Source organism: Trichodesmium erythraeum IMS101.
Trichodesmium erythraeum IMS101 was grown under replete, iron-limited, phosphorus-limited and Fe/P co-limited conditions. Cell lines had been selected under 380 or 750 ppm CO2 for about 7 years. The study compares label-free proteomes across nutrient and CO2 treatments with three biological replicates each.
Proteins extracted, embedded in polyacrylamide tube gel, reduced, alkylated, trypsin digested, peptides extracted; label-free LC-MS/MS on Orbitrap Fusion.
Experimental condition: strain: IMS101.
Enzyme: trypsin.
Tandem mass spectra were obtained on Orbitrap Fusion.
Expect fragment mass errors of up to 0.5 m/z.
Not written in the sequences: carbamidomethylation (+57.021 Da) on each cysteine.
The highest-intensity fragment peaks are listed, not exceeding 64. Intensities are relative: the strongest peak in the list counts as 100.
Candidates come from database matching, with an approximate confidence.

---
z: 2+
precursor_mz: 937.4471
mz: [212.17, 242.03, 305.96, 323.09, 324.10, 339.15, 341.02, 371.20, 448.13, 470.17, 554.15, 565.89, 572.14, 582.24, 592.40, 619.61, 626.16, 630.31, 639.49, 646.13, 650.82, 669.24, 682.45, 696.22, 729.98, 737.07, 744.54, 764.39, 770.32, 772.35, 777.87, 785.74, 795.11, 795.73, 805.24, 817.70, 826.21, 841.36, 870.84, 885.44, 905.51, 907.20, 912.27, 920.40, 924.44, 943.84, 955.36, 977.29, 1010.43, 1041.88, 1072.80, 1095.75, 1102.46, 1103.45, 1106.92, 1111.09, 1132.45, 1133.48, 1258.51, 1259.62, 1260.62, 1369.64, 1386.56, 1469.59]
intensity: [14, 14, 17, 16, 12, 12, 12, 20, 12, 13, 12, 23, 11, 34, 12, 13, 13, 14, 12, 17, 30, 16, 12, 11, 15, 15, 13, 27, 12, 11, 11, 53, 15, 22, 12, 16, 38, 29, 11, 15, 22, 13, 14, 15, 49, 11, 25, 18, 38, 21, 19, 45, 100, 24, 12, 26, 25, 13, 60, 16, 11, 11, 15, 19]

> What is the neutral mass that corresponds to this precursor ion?
Result 1872.880 Da; calc: (m/z − 1.00728) × 2.

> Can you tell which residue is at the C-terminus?
R, that is, arginine.

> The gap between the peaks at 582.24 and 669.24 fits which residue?
With a residue mass of 87.03, serine (S) matches the gap of 87.00.

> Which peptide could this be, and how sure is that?
NPEM[Oxidation]QGVFNATSPNPVR
How sure: 99%

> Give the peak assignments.
371.20 = y3, 582.24 = y5, 669.24 = y6, 770.32 = y7, 841.36 = y8, 955.36 = y9, 1102.46 = y10, 1258.51 = y12, 1386.56 = y13, 212.17 = b2, 341.02 = b3, 772.35 = b7, 1369.64 = y13-NH3, 323.09 = b3-H2O, 470.17 = b4-H2O, 1103.45 = y10 M+1, 1259.62 = y12 M+1

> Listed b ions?
b2, b3 and b7.